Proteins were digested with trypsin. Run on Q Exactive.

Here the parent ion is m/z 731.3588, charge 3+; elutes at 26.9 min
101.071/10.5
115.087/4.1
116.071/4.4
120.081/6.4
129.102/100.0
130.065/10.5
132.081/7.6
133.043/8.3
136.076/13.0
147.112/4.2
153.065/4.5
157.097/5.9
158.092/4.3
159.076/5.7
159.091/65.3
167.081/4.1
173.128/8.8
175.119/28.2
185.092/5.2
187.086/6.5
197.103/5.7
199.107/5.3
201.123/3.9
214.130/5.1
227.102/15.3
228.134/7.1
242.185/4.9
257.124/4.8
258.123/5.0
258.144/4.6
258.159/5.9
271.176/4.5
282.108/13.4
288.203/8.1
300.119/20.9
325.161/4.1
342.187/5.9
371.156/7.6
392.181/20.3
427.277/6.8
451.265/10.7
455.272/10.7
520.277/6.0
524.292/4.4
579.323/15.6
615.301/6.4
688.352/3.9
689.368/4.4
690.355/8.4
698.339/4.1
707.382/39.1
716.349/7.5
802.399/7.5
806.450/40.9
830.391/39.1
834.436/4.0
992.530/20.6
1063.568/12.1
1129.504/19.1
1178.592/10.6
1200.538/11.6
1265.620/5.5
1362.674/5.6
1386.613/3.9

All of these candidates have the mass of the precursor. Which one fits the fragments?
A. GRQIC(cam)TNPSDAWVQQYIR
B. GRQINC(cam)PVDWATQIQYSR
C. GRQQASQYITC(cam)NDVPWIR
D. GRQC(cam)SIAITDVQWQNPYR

Result: A, GRQIC(cam)TNPSDAWVQQYIR.

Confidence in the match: 0.99
Identified fragments: 101.071 -> imm. Q, 133.043 -> imm. C(cam), 136.076 -> imm. Y, 157.097 -> internal-PS-CO, 158.092 -> y1-NH3, 159.091 -> imm. W, 167.081 -> internal-PS-H2O, 175.119 -> y1, 185.092 -> internal-PS, 197.103 -> b2-NH3, 214.130 -> b2, 228.134 -> internal-VQ, 257.124 -> internal-QQ, 258.123 -> internal-AW, 271.176 -> y2-NH3, 282.108 -> internal-PSD-H2O, 288.203 -> y2, 300.119 -> internal-PSD, 325.161 -> b3-NH3, 342.187 -> b3, 371.156 -> internal-PSDA, 427.277 -> a4, 451.265 -> y3, 455.272 -> b4, 579.323 -> y4, 615.301 -> b5, 688.352 -> a6, 690.355 -> y5-NH3, 698.339 -> b6-H2O, 707.382 -> y5, 716.349 -> b6, 802.399 -> a7, 806.450 -> y6, 830.391 -> b7, 992.530 -> y7, 1063.568 -> y8, 1129.504 -> b10, 1178.592 -> y9, 1200.538 -> b11, 1265.620 -> y10, 1362.674 -> y11, 1386.613 -> b12